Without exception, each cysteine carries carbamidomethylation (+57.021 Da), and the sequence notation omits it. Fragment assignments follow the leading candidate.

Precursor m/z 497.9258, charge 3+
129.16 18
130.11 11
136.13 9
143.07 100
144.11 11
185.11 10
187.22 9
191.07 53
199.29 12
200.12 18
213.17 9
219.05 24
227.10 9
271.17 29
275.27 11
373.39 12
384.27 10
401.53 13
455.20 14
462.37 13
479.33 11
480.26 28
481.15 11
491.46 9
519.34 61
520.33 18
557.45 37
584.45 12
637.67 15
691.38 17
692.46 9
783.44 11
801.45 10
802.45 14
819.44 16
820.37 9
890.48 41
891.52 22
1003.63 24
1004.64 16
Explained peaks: 275.27 -> y(2), 519.34 -> y(4), 691.38 -> y(6), 819.44 -> y(7), 890.48 -> y(8), 1003.63 -> y(9), 637.67 -> y(12)(2+), 219.05 -> b(2), 801.45 -> b(8), 802.45 -> y(7)-NH3, 557.45 -> y(10)-H2O(2+), 191.07 -> a(2), 520.33 -> y(4) isotope, 692.46 -> y(6) isotope, 820.37 -> y(7) isotope, 891.52 -> y(8) isotope, 1004.64 -> y(9) isotope
Plausible peptides: {"SMAAQLAQGDPFKK": 0.99}
Matched intensity: 51% | Bond coverage: 7 of 13 | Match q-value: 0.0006 | Neutral mass: 1490.756 Da | Order not fixed by the main ion series: S1-M2, A3-Q5, G9-D10, P11-F12

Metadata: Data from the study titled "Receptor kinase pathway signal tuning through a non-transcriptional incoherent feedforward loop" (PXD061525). The biological material was derived from Arabidopsis thaliana. Experimental condition: treatment: CLE45 peptide; material: cotyledons (VISUAL assay); dose: 100 nM; time: 30 min treatment; extract: anti-GFP immunoprecipitate, MAKR5 gel band 60-100 kDa. Enzyme used for proteolysis: trypsin. Acquisition instrument: Orbitrap Fusion. Fragment masses are of low resolution, good to about 0.5 m/z.